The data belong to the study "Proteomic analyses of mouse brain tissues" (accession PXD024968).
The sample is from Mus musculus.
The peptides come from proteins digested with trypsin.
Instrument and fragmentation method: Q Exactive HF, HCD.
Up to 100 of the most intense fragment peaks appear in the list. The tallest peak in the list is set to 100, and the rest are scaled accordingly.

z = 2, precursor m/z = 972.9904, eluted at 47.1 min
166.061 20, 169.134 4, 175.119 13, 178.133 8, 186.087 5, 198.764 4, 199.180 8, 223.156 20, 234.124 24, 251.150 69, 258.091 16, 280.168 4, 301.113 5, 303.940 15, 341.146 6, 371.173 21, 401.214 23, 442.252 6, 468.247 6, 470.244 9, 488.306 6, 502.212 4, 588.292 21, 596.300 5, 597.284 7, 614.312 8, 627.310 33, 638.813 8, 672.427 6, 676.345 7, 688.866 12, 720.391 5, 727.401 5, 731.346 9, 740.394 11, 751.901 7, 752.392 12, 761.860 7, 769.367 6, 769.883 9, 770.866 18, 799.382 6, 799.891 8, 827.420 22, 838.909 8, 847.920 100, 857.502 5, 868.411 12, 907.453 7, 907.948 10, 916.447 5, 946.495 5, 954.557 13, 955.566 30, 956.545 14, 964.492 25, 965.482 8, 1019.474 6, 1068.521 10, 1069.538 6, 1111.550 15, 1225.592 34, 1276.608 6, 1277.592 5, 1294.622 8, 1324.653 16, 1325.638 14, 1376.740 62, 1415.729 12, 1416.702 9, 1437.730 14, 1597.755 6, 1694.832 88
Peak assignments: [(175.119, "y(1)"), (223.156, "a(2)"), (251.150, "b(2)"), (258.091, "internal-PC[+57.0215]"), (371.173, "internal-PC[+57.0215]L"), (401.214, "y(3)"), (470.244, "internal-PC[+57.0215]LV"), (627.310, "y(5)"), (720.391, "b(6)"), (740.394, "y(6)"), (799.382, "y(13)²⁺"), (799.891, "y(13)²⁺ M+1"), (827.420, "y(7)"), (838.909, "y(14)-H2O²⁺"), (847.920, "y(14)²⁺"), (907.453, "y(15)-H2O²⁺"), (907.948, "y(15)-H2O²⁺ M+1"), (916.447, "y(15)²⁺"), (964.492, "y(8)"), (1111.550, "y(9)"), (1225.592, "y(10)"), (1324.653, "y(11)"), (1415.729, "b(12)"), (1437.730, "y(12)"), (1694.832, "y(14)")]
Top candidate: LHPC[+57.0215]LVNFHSLPEPER
Reliability: secure
Modifications: carbamidomethylation on C4; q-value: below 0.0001; From protein: Ryanodine receptor 1 (Ryr1, E9PZQ0)